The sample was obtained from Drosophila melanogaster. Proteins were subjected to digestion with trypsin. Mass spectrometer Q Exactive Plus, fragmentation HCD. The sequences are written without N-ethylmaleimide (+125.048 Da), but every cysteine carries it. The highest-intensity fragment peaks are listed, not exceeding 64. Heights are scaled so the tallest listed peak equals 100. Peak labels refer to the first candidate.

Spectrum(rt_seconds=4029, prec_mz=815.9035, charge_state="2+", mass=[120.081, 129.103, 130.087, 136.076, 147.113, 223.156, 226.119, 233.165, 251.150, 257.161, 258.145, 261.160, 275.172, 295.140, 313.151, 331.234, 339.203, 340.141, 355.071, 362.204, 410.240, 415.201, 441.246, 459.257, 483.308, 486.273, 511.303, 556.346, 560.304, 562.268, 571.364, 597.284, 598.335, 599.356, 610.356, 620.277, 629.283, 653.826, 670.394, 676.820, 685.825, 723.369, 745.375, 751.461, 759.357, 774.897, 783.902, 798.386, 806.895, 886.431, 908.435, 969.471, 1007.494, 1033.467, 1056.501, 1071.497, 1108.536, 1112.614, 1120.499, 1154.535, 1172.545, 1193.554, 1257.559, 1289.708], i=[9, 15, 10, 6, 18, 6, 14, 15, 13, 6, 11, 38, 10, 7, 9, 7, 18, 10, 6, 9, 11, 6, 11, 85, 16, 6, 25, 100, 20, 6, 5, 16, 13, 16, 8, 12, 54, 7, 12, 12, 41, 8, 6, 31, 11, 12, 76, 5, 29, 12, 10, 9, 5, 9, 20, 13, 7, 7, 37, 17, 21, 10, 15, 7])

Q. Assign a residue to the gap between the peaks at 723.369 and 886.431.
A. gap=163.062; residue=tyrosine (Y); residue mass=163.063

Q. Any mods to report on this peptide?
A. Yes - oxidation on M6.

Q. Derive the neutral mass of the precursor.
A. Neutral mass: 1629.792 Da; formula: (m/z − 1.00728) × 2.

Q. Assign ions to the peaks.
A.
147.11,y1 +K
275.17,y2 +Q
362.20,y3 +S
459.26,y4 +P
560.30,y5 +T
723.37,y6 +Y
886.43,y7 +Y
1033.47,y8 +M[+15.9949]
1120.50,y9 +S
1257.56,y10 +H
629.28,y10++
685.83,y11++ +L
759.36,y12++ +F
261.16,b2 +LF
511.30,b4 +LH
598.34,b5 +S
745.38,b6 +M[+15.9949]
908.44,b7 +Y
1071.50,b8 +Y
1172.55,b9 +T
129.10,y1-H2O
130.09,y1-NH3
257.16,y2-H2O
258.15,y2-NH3
441.25,y4-H2O
969.47,y8-CH4SO
1056.50,y9-CH4SO
1193.55,y10-CH4SO
597.28,y10-CH4SO++
620.28,y10-H2O++
653.83,y11-CH4SO++
676.82,y11-H2O++
1007.49,b8-CH4SO
1154.54,b9-H2O
233.17,a2
483.31,a4
783.90,prec-CH4SO++
806.90,prec-H2O++
223.16,int. LH-CO
251.15,int. LH
295.14,int. PSQ-H2O
313.15,int. PSQ
120.08,immonium F
136.08,immonium Y

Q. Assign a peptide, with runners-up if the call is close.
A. LFLHSM[+15.9949]YYTPSQK
Estimated confidence: 0.99
Also possible: n/a